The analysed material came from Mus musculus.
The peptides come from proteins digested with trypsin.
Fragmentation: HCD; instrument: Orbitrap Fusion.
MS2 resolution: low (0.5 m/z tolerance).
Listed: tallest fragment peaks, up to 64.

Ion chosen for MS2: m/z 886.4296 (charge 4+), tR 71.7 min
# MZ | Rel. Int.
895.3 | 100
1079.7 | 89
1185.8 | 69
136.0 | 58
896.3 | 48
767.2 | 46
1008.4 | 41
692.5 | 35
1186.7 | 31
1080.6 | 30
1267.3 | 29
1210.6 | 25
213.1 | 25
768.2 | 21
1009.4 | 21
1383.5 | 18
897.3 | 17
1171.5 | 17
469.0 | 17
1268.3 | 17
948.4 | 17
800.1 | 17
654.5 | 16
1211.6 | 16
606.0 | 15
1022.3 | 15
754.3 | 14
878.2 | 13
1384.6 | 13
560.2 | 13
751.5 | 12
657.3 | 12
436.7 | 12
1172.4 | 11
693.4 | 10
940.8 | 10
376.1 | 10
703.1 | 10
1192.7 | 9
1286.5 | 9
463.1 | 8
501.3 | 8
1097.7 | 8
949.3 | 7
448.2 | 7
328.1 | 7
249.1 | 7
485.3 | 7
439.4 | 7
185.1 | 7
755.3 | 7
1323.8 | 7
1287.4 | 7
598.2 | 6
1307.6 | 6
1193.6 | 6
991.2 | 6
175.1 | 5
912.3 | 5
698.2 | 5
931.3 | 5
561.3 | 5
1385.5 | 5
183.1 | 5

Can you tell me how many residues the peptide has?
The peptide is 32 residues long.

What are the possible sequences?
GLDQALKEGGKLPPPPPPSYDPDYIQCPYCQR
Chance of being right: 99%
Lower-ranked matches: none in contention

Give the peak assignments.
1079.7 b21 2+
1185.8 b23 2+
136.0 Imm-Y
1267.3 b24 2+
1210.6 b12
800.1 b16 2+
654.5 b13 2+
1211.6 b12 isotope
606.0 b12 2+
1022.3 b20 2+
751.5 b15 2+
940.8 b19 2+
703.1 b14 2+
1192.7 b12-H2O
1097.7 b11
485.3 b5
1323.8 b25 2+
598.2 b6
175.1 y1
912.3 b9

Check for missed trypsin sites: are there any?
The missed-cleavage count is 2, with no cut after K7 and K11.